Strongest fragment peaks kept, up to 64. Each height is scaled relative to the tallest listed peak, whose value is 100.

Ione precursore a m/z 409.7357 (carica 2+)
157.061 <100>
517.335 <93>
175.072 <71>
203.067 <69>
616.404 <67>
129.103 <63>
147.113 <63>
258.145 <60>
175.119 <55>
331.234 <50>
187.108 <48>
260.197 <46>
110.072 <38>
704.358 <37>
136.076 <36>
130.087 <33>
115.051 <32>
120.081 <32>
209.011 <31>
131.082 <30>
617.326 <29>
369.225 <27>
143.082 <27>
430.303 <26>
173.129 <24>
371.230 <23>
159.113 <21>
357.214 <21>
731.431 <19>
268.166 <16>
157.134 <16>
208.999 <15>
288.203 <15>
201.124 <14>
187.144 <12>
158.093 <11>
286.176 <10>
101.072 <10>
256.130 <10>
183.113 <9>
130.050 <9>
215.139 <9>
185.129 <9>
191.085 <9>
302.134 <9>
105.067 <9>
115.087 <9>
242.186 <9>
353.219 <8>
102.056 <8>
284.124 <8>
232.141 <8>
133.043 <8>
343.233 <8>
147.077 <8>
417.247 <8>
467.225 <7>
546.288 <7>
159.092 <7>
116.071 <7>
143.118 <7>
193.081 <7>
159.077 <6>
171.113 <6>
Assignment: SDVSVALK - near certain, 99%
Mods: none; Calculated monoisotopic mass: 817.4545 Da; Error: +2.8 ppm; Share of listed intensity explained: 47%; Backbone bonds with an ion: 7 of 7
Interpreted peaks:
y1-H2O: 129.103
y1-NH3: 130.087
y1: 147.113
a2: 175.072
b2: 203.067
y2-H2O: 242.186
internal SVA: 258.145
y2: 260.197
internal VSV-H2O: 268.166
b3-H2O: 284.124
internal VSV: 286.176
b3: 302.134
y3: 331.234
y7-H2O++: 357.214
internal SVAL: 371.230
y4: 430.303
y5: 517.335
y6: 616.404
y7: 731.431

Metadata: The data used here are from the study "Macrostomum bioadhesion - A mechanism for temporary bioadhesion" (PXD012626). This one is from Macrostomum lignano. Sample details: strain: DV1; material: tail tissue; extract: deglycosylated. Digestion enzyme: trypsin. The fragmentation method was HCD, and the measurements were made on Q Exactive.